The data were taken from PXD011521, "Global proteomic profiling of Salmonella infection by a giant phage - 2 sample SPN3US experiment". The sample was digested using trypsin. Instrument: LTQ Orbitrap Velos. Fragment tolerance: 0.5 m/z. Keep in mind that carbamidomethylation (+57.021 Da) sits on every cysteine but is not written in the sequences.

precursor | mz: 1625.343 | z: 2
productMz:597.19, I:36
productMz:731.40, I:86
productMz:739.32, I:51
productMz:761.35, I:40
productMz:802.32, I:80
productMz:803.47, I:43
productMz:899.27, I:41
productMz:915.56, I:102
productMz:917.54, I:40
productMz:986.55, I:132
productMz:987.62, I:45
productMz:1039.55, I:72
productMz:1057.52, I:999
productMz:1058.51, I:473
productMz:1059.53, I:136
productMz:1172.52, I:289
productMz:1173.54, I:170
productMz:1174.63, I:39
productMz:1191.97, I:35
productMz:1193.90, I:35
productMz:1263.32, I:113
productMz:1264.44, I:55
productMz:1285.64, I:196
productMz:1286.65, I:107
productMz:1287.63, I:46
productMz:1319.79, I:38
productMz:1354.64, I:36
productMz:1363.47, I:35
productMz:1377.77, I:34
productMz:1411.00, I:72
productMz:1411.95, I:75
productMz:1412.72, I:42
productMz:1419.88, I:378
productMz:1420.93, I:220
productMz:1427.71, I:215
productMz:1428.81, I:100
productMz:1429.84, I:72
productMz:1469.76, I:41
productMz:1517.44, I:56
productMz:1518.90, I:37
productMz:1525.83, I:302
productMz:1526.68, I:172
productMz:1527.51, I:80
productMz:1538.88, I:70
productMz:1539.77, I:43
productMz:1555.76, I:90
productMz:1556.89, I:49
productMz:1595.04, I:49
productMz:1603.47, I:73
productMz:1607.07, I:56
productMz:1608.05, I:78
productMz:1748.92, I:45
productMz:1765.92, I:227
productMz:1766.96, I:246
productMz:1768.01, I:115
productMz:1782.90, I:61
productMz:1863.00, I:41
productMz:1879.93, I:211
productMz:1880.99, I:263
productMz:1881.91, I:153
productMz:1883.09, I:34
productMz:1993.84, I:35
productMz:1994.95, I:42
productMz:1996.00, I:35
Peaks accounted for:
731.40	y6
802.32	y7 +A
915.56	y8 +L
986.55	y9 +A
1057.52	y10 +A
1172.52	y11 +D
1285.64	y12 +I
1427.71	y13 +K(+14.02)
1555.76	y14 +Q
1765.92	y16 +PL
1879.93	y17 +N
1191.97	y22++
1263.32	y24++ +AA
1419.88	y27++ +LAE
1525.83	y29++ +PD
1748.92	y16-NH3
1863.00	y17-NH3
803.47	y7 M+1
987.62	y9 M+1
1058.51	y10 M+1
1173.54	y11 M+1
1286.65	y12 M+1
1428.81	y13 M+1
1556.89	y14 M+1
1766.96	y16 M+1
1880.99	y17 M+1
Peptide: AQPDLAEAAATTTENPLQK(+14.02)IDAALAQVDTLR, highly likely
Backbone bonds with an ion: 15 of 30 | Precursor neutral mass: 3248.671 Da | Order not shown by the fragments: A1-Q2, P3-D4, L5-E7, A10-E14, P16-L17, Q26-R31